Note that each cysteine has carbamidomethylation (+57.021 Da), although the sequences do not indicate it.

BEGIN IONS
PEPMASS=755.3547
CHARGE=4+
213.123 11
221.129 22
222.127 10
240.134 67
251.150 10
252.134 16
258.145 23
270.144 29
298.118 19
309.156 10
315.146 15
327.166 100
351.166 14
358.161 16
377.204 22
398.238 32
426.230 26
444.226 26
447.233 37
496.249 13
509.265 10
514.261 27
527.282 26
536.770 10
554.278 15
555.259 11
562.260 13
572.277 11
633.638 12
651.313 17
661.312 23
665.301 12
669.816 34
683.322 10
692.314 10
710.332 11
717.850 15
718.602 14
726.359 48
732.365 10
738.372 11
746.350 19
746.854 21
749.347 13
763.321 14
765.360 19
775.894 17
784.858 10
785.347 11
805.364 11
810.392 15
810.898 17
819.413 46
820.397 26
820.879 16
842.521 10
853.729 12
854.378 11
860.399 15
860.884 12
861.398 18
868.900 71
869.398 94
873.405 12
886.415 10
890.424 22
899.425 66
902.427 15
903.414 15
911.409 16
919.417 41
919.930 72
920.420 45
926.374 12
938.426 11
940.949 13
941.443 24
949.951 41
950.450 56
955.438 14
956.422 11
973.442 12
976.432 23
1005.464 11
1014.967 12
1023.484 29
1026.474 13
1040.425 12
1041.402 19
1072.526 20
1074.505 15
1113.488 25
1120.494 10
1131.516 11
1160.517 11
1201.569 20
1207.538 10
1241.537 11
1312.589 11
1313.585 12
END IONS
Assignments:
y3 +TEK: 377.204
y4 +H: 514.261
y5 +H: 651.313
y6 +N: 765.360
y7 +H: 902.427
y9 +GL: 1072.526
y9²⁺: 536.770
y10 +E: 1201.569
y11²⁺ +H: 669.816
y12²⁺ +L: 726.359
y13²⁺ +V: 775.894
y14²⁺ +S: 819.413
y15²⁺ +C: 899.425
y16²⁺ +T: 949.951
y16³⁺: 633.638
y17²⁺ +F: 1023.484
y19²⁺ +N[+0.9840]T: 1131.516
b2 +EK: 258.145
b3 +W: 444.226
b4 +Q: 572.277
b8: 973.442
b9 +F: 1120.494
y4-H2O: 496.249
y11-NH3²⁺: 661.312
y12-NH3²⁺: 717.850
y14-H2O²⁺: 810.392
y14-NH3²⁺: 810.898
y15-H2O²⁺: 890.424
y16-H2O²⁺: 940.949
y16-NH3²⁺: 941.443
y17-NH3²⁺: 1014.967
b2-H2O: 240.134
b4-H2O: 554.278
b4-NH3: 555.259
b5-NH3: 683.322
b7-H2O: 854.378
b8-H2O: 955.438
b8-NH3: 956.422
b22-H2O²⁺: 1312.589
int. LH: 251.150
int. WQ: 315.146
y16²⁺ iso1: 950.450
Sequences that fit:
1) EKWQQGN[+0.9840]TFTCSVLHEGLHNHHTEK, low
2) EKWQQ[+0.9840]GNTFTCSVLHEGLHNHHTEK, very low
3) EKWQ[+0.9840]QGNTFTCSVLHEGLHNHHTEK, very low

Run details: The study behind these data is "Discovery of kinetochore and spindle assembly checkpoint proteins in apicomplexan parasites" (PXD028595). In terms of species, the sample is from Plasmodium berghei anka. Sample details: strain: ANKA; extract: immunoprecipitation (on-bead digest). What were the spectra measured on? Q Exactive HF.